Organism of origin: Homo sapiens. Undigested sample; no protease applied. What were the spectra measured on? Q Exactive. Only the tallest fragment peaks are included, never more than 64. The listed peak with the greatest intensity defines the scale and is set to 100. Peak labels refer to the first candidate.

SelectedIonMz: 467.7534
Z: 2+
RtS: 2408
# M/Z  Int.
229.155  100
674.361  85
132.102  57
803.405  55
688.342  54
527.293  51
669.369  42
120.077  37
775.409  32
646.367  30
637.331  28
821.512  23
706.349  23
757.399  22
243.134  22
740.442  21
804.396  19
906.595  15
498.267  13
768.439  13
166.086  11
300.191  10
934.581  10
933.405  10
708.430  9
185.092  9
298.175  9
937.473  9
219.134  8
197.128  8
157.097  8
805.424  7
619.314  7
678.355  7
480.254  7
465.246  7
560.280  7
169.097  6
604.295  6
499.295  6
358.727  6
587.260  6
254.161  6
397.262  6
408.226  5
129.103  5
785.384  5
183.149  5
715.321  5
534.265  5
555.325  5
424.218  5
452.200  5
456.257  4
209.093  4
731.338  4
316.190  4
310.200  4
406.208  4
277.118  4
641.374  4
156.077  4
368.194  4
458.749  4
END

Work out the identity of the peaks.
229.16 is y2; 132.10 is y1; 803.41 is b9; 688.34 is b8-H2O; 527.29 is y6; 775.41 is a9; 706.35 is b8; 298.18 is y3-H2O; 619.31 is b7; 678.36 is a8; 465.25 is b5; 408.23 is b4; 785.38 is b9-H2O; 209.09 is b2; 316.19 is y3; 458.75 is parent-H2O(2+)

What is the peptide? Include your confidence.
* [Gln->pyro-Glu]-QPKAGPGSPL, fairly high, 95%

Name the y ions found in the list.
y1, y2, y3 and y6.

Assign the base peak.
m/z 229.155 is assigned as y2, that is, the last 2 residues (PL), charge 1+.